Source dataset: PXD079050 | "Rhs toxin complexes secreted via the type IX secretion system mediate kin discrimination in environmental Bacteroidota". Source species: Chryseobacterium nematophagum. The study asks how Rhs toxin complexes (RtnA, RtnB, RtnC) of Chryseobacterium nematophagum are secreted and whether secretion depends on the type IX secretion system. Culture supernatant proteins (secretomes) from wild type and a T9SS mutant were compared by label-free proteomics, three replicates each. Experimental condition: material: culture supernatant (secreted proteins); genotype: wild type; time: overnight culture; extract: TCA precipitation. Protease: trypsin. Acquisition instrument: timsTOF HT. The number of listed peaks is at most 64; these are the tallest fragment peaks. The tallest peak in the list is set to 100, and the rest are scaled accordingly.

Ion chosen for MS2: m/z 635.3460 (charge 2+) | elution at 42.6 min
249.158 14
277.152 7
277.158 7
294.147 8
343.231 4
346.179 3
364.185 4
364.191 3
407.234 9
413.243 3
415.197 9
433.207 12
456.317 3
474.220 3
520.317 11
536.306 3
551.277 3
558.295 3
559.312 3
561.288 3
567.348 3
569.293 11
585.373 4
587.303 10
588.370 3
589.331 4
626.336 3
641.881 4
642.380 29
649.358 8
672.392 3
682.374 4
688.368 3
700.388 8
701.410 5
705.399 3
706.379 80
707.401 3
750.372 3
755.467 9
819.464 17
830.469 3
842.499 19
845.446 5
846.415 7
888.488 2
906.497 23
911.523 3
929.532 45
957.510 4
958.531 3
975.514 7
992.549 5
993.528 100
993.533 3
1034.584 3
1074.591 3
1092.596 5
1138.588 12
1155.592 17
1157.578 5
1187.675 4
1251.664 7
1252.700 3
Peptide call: IYSSIGQ[+0.9840]LIM[+15.9949]K
Probability: 99%
Precursor error: +6.9 ppm
Backbone bonds with an ion: 8 of 10
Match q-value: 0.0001
Observed mass: 1268.677 Da
Residues the ladder does not order: I1-Y2, M10-K11
Annotated peaks: a2+ at 249.16; b2+ at 277.15; y2+ at 294.15; y3-CH4SO+ at 343.23; b3-H2O+ at 346.18; b3+ at 364.19; y3+ at 407.23; b4-H2O+ at 433.21; y4-CH4SO+ at 456.32; y4+ at 520.32; precursor-H2O++ at 626.34; y6-CH4SO+ at 642.38; y5+ at 649.36; y6+ at 706.38; b7+ at 750.37; y7-CH4SO+ at 755.47; y7+ at 819.46; y8-CH4SO+ at 842.50; b8-H2O+ at 845.45; b8-NH3+ at 846.42; y8-H2O+ at 888.49; y8+ at 906.50; y9-CH4SO+ at 929.53; b9-H2O+ at 958.53; y9-H2O+ at 975.51; y9+ at 993.53; y10-CH4SO+ at 1092.60; y10-H2O+ at 1138.59